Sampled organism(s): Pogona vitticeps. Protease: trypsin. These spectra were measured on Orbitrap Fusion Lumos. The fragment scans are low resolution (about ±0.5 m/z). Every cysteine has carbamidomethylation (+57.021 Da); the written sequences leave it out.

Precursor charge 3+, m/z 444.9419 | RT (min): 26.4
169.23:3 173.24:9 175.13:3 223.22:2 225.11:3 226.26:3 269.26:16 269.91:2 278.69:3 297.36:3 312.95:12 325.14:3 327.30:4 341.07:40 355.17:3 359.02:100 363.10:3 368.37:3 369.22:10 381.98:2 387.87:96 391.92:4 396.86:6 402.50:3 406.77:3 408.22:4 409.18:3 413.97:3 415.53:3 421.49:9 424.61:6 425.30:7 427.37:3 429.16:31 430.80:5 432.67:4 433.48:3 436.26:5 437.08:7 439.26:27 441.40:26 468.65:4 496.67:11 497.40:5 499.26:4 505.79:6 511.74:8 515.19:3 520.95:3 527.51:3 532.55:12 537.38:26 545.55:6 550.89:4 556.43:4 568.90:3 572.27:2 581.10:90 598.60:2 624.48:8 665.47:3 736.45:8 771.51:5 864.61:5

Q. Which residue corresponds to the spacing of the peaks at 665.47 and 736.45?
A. The distance between the peaks is 70.98, which fits the residue mass of alanine (A), 71.04.

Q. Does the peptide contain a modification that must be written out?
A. None to report.

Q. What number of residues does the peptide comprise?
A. 13 residues in total.

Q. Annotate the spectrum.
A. 175.13 = y1 +R, 369.22 = y3 +PP, 537.38 = y5 +PA, 269.26 = y5++, 665.47 = y6 +K, 736.45 = y7 +A, 864.61 = y8 +K, 496.67 = y9++ +K, 532.55 = y10++ +A, 581.10 = y11++ +P, 387.87 = y11+++, 421.49 = y12+++ +T, 173.24 = b2 +AT, 341.07 = b4 +PA, 441.40 = a5, 439.26 = p-H2O+++

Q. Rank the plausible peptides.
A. ATPAKKAKPAPPR (high)

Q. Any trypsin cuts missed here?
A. 2, C-terminal to K5 and K6.

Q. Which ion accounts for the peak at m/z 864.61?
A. Ion: y8. m/z: 864.61. Corresponds to the last 8 residues (KAKPAPPR), charge 1+.

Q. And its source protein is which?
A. Heterochromatin protein 1-binding protein 3 (HP1BP3, A0ABM5EK29), residues 506 to 518.